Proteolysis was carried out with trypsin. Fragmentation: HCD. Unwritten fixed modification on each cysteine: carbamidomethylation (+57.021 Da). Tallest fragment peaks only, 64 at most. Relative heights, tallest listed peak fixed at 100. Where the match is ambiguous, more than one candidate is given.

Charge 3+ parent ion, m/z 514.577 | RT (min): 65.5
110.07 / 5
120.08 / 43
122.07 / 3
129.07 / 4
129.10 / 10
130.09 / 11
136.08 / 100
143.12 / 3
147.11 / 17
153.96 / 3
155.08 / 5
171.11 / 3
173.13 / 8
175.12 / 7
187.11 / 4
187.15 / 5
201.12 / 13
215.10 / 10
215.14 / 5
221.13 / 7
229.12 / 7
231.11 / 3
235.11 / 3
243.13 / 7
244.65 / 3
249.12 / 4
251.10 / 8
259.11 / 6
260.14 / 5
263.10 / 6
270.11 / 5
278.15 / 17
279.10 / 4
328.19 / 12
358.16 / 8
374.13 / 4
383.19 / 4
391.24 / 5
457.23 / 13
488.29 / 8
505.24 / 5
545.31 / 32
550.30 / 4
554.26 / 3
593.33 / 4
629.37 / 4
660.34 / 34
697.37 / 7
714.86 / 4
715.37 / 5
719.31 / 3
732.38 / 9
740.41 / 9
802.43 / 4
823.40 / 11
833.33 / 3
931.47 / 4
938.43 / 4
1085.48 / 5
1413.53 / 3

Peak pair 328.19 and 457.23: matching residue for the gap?
Here the gap is 129.04, a match for glutamate (E) with its residue mass of 129.04.

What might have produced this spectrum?
VDIEFDYDGPLMK - 99%

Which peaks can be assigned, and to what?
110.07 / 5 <?>
120.08 / 43 <immonium F>
122.07 / 3 <?>
129.07 / 4 <?>
129.10 / 10 <y1-H2O>
130.09 / 11 <y1-NH3>
136.08 / 100 <immonium Y>
143.12 / 3 <?>
147.11 / 17 <y1>
153.96 / 3 <?>
155.08 / 5 <int GP>
171.11 / 3 <?>
173.13 / 8 <?>
175.12 / 7 <?>
187.11 / 4 <a2>
187.15 / 5 <?>
201.12 / 13 <int DI-CO>
215.10 / 10 <b2>
215.14 / 5 <int IE-CO>
221.13 / 7 <?>
229.12 / 7 <int DI>
231.11 / 3 <?>
235.11 / 3 <int FD-CO>
243.13 / 7 <int IE>
244.65 / 3 <y4++>
249.12 / 4 <?>
251.10 / 8 <int DY-CO>
259.11 / 6 <?>
260.14 / 5 <y2-H2O>
263.10 / 6 <int FD>
270.11 / 5 <int DGP>
278.15 / 17 <y2>
279.10 / 4 <int DY>
328.19 / 12 <b3>
358.16 / 8 <int DIE>
374.13 / 4 <?>
383.19 / 4 <int DGPL>
391.24 / 5 <y3>
457.23 / 13 <b4>
488.29 / 8 <y4>
505.24 / 5 <?>
545.31 / 32 <y5>
550.30 / 4 <?>
554.26 / 3 <?>
593.33 / 4 <?>
629.37 / 4 <?>
660.34 / 34 <y6>
697.37 / 7 <?>
714.86 / 4 <?>
715.37 / 5 <?>
719.31 / 3 <b6>
732.38 / 9 <?>
740.41 / 9 <?>
802.43 / 4 <?>
823.40 / 11 <y7>
833.33 / 3 <?>
931.47 / 4 <?>
938.43 / 4 <y8>
1085.48 / 5 <y9>
1413.53 / 3 <?>

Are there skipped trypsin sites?
Missed sites: 0.